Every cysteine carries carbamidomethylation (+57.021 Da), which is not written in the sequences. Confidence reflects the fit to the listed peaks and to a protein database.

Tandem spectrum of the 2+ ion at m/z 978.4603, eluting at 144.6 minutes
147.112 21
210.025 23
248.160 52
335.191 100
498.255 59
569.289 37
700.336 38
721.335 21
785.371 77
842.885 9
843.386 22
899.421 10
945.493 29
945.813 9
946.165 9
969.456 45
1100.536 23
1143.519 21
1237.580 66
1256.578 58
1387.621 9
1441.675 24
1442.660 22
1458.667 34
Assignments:
147.11 y1 +K
248.16 y2 +T
335.19 y3 +S
498.26 y4 +Y
569.29 y5 +A
700.34 y6 +M
1100.54 y10
1237.58 y11 +H
1441.68 y13 +GF
721.34 y13^2
785.37 y15^2 +GA
842.89 y16^2 +D
899.42 y17^2 +L
1143.52 b12
1256.58 b13 +I
1387.62 b14 +M
1458.67 b15 +A
969.46 precursor-18^2
Best hit: SALDGAGFHDTAIMAYSTK - confident
Modified residues: none
Elemental formula: C85H130N22O29S
Theoretical neutral mass: 1954.9095 Da
Mass error: -1.8 ppm
Explained intensity: 86%
Bonds covered: 13 of 18
From protein: Delta-aminolevulinic acid dehydratase (hemB, Q88IT6)
Location: 179-197
Residues the ladder does not order: S1-A2, G5-A6, G7-F8, D10-A12

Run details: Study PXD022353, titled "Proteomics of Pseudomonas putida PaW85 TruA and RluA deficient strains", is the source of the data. Sample origin: Pseudomonas putida KT2440. Sample details: strain: PaW85 (KT2440 isogenic); material: whole cells; genotype: rluA deletion; medium: M9 glucose + casamino acids; time: mid-log phase. The peptides come from proteins digested with trypsin. The mass spectrometer used for acquisition was LTQ Orbitrap XL.